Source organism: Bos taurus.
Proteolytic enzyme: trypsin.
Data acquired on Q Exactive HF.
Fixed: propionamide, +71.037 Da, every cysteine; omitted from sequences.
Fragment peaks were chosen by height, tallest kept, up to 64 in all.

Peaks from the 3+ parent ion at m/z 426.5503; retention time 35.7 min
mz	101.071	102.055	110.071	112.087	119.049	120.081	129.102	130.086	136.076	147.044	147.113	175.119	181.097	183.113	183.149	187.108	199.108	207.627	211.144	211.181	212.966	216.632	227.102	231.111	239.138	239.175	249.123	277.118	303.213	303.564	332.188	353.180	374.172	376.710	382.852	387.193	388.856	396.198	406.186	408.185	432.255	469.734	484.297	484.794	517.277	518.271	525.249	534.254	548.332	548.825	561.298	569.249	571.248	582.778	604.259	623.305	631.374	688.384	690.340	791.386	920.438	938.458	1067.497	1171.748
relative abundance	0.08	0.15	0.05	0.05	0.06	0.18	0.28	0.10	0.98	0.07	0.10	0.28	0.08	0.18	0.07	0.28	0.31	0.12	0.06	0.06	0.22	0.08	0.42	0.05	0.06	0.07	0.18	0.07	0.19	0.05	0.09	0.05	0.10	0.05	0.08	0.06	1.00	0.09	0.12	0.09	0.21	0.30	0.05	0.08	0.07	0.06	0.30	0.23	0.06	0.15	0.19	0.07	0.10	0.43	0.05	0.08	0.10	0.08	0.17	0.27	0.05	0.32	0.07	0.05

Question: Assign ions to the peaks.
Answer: y1 (175.119), y2 (303.213), y3 (432.255), y3 2+ (216.632), y4 (561.298), y5 (690.340), y6 (791.386), y6 2+ (396.198), y7 (938.458), y7 2+ (469.734), y8 (1067.497), y8 2+ (534.254), y9 2+ (582.778), y9 3+ (388.856), b2 (211.144), y3-H2O 2+ (207.627), y6-H2O 2+ (387.193), y7-H2O (920.438), y8-H2O 2+ (525.249), a2 (183.149), int PEF (374.172), int PEFTE (604.259), Imm-E (102.055), Imm-R-NH3 (112.087), Imm-F (120.081)

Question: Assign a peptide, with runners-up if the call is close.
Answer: LPEFTEEEKR
Assignment confidence: high, 99%